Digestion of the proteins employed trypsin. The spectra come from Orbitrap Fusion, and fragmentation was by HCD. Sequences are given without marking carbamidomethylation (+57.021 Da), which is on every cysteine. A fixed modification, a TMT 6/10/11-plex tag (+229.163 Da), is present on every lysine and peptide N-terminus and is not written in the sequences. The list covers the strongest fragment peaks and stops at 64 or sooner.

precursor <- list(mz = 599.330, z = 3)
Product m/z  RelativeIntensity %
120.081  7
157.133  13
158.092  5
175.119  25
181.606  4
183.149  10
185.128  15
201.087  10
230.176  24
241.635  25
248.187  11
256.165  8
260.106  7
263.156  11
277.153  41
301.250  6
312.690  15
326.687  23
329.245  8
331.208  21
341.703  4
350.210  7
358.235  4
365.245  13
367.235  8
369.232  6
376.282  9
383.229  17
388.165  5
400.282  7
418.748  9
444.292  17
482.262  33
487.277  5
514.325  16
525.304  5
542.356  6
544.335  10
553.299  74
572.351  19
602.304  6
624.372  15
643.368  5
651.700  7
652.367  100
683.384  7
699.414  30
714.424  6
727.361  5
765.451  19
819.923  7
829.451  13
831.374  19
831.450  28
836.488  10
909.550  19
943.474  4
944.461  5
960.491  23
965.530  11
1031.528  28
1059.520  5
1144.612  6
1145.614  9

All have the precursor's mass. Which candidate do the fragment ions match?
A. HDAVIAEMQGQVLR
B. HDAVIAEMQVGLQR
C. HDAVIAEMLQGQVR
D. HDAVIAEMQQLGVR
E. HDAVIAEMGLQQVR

Which one? D, HDAVIAEMQQLGVR. How many b and y ions does each candidate match? 18 for A, 18 for B, 17 for C, 20 for D and 17 for E.

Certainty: near certain
Fragment ions: 157.133 (internal IA-CO) | 158.092 (y1-NH3) | 175.119 (y1) | 185.128 (internal IA) | 201.087 (internal AE) | 241.635 (b2++) | 260.106 (internal MQ) | 277.153 (b3++) | 326.687 (b4++) | 331.208 (y3) | 367.235 (b1) | 383.229 (b5++) | 388.165 (internal MQQ) | 418.748 (b6++) | 444.292 (y4) | 482.262 (b2) | 525.304 (a3) | 553.299 (b3) | 572.351 (y5) | 624.372 (a4) | 652.367 (b4) | 683.384 (y6-NH3) | 765.451 (b5) | 831.450 (y7) | 836.488 (b6) | 943.474 (y8-NH3) | 960.491 (y8) | 965.530 (b7) | 1031.528 (y9) | 1144.612 (y10) | 1145.614 (y10 isotope)